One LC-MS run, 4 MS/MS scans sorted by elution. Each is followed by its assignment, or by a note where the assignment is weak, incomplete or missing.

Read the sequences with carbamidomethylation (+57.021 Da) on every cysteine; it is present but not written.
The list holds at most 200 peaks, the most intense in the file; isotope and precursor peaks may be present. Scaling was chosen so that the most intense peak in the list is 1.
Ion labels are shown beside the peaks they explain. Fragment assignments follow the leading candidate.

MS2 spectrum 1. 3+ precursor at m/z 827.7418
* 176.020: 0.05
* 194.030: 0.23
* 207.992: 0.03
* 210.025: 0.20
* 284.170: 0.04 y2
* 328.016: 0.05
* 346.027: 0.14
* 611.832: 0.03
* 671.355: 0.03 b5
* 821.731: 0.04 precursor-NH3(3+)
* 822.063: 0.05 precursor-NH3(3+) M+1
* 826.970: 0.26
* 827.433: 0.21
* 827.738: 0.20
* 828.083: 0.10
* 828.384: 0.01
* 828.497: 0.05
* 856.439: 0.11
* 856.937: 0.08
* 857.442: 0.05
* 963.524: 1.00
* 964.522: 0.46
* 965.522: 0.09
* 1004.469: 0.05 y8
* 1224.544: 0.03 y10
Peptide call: KYEHIKIESQGYSDEFIEHK as its M+1 isotope
Confidence: 0.60
Alternative assignments: none of these (0.40)

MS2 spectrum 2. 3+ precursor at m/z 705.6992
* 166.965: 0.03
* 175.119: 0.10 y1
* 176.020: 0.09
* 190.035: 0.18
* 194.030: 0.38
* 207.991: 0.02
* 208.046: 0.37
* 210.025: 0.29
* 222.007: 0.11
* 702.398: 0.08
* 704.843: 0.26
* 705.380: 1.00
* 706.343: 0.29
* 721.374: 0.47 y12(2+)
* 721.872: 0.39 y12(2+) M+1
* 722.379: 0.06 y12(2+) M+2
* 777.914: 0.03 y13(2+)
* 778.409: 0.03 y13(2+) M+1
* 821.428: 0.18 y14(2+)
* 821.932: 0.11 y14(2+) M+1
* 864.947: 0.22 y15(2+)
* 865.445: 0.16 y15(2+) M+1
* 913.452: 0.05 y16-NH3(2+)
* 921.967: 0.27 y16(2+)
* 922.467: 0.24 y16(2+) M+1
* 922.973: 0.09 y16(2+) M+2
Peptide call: ASLNSSLPAQLDKVDERDR as its M+1 isotope
Confidence: 0.60
Alternative assignments: ASLNSSLPAQLDKVEDRDR as its M+1 isotope (0.25)
Different peptides fit this precursor.

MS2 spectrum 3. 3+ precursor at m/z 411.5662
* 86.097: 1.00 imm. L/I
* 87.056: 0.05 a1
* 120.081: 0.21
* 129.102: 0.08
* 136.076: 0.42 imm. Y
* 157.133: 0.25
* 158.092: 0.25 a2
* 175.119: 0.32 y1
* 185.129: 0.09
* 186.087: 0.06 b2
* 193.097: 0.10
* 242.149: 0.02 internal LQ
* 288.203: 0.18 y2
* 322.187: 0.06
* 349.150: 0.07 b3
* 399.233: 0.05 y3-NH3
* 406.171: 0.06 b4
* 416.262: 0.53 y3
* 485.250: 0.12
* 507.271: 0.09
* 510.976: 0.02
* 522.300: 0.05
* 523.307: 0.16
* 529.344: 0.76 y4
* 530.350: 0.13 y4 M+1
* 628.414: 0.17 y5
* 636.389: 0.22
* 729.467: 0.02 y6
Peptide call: NAYGPTVLQLR as its M+1 isotope
Confidence: 0.99
Explained intensity: 74%; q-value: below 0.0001; From protein: LPS-assembly lipoprotein LptE (lptE, Q88DN0); Position in protein: 41-51; Taxon: Pseudomonas putida

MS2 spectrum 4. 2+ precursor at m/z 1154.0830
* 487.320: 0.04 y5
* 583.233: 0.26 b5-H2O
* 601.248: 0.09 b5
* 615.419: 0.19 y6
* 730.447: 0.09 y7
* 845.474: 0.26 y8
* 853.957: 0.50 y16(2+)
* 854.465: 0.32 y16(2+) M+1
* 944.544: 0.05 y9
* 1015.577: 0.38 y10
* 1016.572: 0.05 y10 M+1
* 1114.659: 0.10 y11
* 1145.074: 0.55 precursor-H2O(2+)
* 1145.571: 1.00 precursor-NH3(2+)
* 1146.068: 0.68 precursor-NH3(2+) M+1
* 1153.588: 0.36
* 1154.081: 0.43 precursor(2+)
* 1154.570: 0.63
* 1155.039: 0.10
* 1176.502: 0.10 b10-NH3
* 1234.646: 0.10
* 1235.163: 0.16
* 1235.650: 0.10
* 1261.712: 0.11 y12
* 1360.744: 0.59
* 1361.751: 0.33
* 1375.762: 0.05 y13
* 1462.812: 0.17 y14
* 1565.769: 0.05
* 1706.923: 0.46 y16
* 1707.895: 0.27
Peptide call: QLEDDPFSNFVAVN[Deamidated]DKGAIVK
Confidence: 0.99
Explained intensity: 69%; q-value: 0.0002; From protein: 30S ribosomal protein S1 (rpsA, Q88M03); Position in protein: 453-473; Taxon: Pseudomonas putida

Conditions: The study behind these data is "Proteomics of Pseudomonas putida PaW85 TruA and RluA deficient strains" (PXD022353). Sample source (organism): Pseudomonas putida KT2440. Conditions of this sample: strain: PaW85 (KT2440 isogenic); material: whole cells; genotype: truA deletion; medium: M9 glucose + casamino acids; time: mid-log phase. Protein cleavage by trypsin. MS used: LTQ Orbitrap XL.